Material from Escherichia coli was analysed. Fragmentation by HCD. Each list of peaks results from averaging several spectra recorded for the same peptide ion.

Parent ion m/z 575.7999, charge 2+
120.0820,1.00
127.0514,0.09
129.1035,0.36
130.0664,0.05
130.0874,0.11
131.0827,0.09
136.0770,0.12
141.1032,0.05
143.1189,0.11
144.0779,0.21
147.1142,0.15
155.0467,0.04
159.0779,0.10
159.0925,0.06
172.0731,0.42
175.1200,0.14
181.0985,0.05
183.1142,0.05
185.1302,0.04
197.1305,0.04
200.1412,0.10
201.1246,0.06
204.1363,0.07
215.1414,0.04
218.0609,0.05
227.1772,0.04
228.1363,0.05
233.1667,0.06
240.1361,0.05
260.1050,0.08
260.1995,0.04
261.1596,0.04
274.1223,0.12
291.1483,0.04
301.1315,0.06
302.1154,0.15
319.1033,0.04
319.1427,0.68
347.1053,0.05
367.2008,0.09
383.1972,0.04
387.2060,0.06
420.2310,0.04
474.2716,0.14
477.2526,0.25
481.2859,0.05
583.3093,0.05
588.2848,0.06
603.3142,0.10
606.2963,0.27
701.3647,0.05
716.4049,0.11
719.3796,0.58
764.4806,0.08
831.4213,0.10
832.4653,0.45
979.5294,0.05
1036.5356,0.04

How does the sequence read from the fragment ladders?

At charge 2+, a precursor m/z of 575.7999 gives a neutral mass of 1149.585 Da.

Reading from the C-terminal end, the y series starts at water plus a proton (19.018):
y1 147.1142: +128.0964 = K
y2 260.1995: +113.0853 = L/I
y 420.2310: +160.0315 = a gap that may be C + G (this step gives no order)
y 477.2526: +57.0216 = G
y 606.2963: +129.0437 = E
y 719.3796: +113.0833 = L/I
y 832.4653: +113.0857 = L/I
y 979.5294: +147.0641 = F
What remains between the final y ion and the whole peptide (MH+)? 171.06 = a gap that may be G + N (this step gives no order)

b-ion series, N-terminus onward, starting at 1.007 (a proton):
b2 172.0731: +171.0658 = a gap that may be G + N (this step gives no order)
b3 319.1427: +147.0696 = F

Putting the steps together: {171.0658}FLLEG{160.0315}LK. This is not a full sequence. L is written for L/I.

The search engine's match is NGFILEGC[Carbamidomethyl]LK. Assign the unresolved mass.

171.0658 Da is NG, whose residues add up to 171.064.
160.0315 Da is C[Carbamidomethyl], whose residues add up to 160.031.
Total: 1149.585 Da calculated, 1149.585 Da from the precursor.

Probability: 99%
Fragment matches: 147.1142 is y1; 260.1995 is y2; 420.2310 is y3; 477.2526 is y4; 606.2963 is y5; 719.3796 is y6; 832.4653 is y7; 979.5294 is y8; 172.0731 is b2; 319.1427 is b3; 129.1035 is y1-H2O; 130.0874 is y1-NH3; 588.2848 is y5-H2O; 701.3647 is y6-H2O; 155.0467 is b2-NH3; 301.1315 is b3-H2O; 302.1154 is b3-NH3; 144.0779 is a2; 291.1483 is a3; 218.0609 is GC[Carbamidomethyl] internal; 227.1772 is IL internal; 233.1667 is FI-CO internal; 261.1596 is FI internal; 274.1223 is C[Carbamidomethyl]L internal; 347.1053 is EGC[Carbamidomethyl] internal; 120.0820 is immonium F